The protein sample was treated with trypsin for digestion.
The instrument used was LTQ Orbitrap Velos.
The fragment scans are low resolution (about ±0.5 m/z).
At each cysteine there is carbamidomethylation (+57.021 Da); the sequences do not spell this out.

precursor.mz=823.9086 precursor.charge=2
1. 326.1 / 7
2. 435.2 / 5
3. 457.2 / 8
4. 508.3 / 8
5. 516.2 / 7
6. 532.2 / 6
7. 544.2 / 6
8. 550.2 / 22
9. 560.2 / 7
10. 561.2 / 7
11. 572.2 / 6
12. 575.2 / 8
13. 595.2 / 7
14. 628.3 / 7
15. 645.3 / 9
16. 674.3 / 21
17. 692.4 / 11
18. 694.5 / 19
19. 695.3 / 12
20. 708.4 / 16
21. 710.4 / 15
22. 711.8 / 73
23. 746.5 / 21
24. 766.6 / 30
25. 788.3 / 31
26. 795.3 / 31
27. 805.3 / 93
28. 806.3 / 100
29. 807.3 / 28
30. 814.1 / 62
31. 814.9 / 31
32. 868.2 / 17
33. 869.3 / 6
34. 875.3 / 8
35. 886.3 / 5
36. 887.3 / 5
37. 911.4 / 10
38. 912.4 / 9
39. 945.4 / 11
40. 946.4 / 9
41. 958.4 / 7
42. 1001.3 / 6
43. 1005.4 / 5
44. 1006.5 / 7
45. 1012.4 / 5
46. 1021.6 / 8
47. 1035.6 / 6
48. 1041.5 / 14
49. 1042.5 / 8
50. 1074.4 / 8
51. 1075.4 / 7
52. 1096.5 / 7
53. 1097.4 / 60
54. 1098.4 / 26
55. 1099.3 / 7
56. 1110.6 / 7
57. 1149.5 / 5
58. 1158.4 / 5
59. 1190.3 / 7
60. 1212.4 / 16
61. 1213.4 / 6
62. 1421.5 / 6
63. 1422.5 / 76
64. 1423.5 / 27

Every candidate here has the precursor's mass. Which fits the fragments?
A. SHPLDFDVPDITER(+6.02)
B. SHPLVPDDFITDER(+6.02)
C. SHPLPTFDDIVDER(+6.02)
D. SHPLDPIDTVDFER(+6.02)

Final answer: D, SHPLDPIDTVDFER(+6.02). Per candidate, the matched b and y ions number 7 for A, 7 for B, 5 for C and 12 for D.

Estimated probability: 0.99
Peaks accounted for: 1422.5 -> y12, 711.8 -> y12^2+, 1097.4 -> y9, 1423.5 -> y12 13C, 1098.4 -> y9 13C, 550.2 -> b5, 1212.4 -> y10, 457.2 -> y3, 875.3 -> b8, 1190.3 -> b11, 958.4 -> b9-H2O, 532.2 -> b5-H2O, 572.2 -> y4, 1213.4 -> y10 13C, 435.2 -> b4